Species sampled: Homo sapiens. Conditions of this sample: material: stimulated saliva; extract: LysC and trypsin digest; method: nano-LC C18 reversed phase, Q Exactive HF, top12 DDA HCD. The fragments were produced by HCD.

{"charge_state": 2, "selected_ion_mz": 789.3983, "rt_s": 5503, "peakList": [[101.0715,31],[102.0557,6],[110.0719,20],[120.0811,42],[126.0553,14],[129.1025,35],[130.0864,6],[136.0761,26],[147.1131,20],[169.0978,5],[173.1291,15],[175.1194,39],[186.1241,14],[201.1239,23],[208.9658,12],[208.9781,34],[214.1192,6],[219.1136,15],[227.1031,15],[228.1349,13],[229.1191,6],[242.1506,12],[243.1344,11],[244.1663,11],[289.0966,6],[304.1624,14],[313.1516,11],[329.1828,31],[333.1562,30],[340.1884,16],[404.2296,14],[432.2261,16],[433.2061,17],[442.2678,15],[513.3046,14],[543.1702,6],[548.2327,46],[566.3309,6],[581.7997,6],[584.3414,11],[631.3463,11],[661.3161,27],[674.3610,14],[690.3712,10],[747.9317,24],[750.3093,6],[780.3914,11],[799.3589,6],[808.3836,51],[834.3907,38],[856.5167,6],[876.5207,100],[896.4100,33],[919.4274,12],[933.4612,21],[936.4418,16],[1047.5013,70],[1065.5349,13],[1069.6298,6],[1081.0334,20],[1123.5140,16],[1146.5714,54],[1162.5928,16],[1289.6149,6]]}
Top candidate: FANVVNVC(cam)GNQSIR
Confidence: 99%
Molecular formula: C66H108N22O21S
Precursor mass error: +2.6 ppm
Protein: Eosinophil cationic protein (RNASE3, P12724)
Organism: Homo sapiens
Order taken from the database: F1-A2, G9-I13
Annotated peaks:
y1 175.1194
y6 674.3610
y7 834.3907
y8 933.4612
y9 1047.5013
y10 1146.5714
b2 219.1136
b3 333.1562
b4 432.2261
a4 404.2296
precursor-H2O²⁺ 780.3914
internal QSI 329.1828
imm. Q 101.0715
imm. F 120.0811